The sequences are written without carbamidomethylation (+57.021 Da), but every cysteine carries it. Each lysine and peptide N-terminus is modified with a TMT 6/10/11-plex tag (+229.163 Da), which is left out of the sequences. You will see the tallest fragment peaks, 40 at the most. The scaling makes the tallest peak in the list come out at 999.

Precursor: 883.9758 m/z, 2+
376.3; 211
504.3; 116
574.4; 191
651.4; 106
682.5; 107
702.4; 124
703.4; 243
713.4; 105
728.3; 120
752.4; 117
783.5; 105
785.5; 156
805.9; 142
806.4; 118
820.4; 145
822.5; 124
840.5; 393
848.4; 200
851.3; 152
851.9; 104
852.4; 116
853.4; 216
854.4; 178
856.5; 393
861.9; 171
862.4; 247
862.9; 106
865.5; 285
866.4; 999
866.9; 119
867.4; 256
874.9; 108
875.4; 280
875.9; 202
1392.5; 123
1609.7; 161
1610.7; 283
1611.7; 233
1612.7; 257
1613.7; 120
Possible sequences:
#1 TGPNNSNTTFQK [90%]
PTMs: only the fixed ones | Molecular formula: C70[13C]8H125N19[15N]2O25 | Monoisotopic mass: 1765.9365 Da | Cleavage: one end was not made by the enzyme
Ion assignments:
376.3	y1
504.3	y2
651.4	y3
713.4	b5
752.4	y4
783.5	b6-NH3
853.4	y5
874.9	parent-H2O^2

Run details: Species listed for the study: Homo sapiens and Bos taurus. Sample conditions: strain: HEK293T; material: cells. The peptides result from digestion with trypsin. Measured on Orbitrap Fusion Lumos (CID). MS2 resolution: low (0.5 m/z tolerance).